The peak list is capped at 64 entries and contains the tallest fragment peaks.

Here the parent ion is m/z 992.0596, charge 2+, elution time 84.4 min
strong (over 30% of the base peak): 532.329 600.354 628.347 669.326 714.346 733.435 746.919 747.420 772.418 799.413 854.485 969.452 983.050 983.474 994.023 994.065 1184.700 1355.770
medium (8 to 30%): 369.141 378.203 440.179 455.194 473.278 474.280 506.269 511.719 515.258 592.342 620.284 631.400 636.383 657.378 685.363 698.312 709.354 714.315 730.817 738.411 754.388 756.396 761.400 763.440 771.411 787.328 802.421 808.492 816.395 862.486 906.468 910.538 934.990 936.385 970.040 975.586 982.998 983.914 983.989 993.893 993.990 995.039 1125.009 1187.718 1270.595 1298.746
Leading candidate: YLTLHGNPIEITVPFLR
Probability correct: 99%
Elemental formula: C94H147N23O24; Theoretical neutral mass: 1982.0989 Da; Precursor error: +2.9 ppm; Intensity explained: 43%; Cleavages seen: 8 of 16; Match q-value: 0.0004; Order taken from the database: L2-T3, P8-T12, P14-R17
Explained peaks:
- b7, 799.413
- y4, 532.329
- b5, 628.347
- y13++ 13C, 747.420
- y10, 1184.700
- y13++, 746.919
- a5, 600.354
- y12, 1355.770
- precursor-H2O++, 983.050
- b6, 685.363
- a7, 771.411
- y16++, 910.538
- y5, 631.400
- y13-NH3++, 738.411
- b3, 378.203
- b4-H2O, 473.278
- y11, 1298.746

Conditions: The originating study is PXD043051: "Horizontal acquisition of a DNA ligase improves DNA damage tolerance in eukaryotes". The sample was prepared from Adineta vaga. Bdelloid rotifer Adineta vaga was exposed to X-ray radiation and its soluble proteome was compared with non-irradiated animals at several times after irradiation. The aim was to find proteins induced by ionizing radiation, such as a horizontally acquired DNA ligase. Experimental condition: material: whole animal soluble protein extract. The peptides come from proteins digested with trypsin. Which instrument? timsTOF Pro.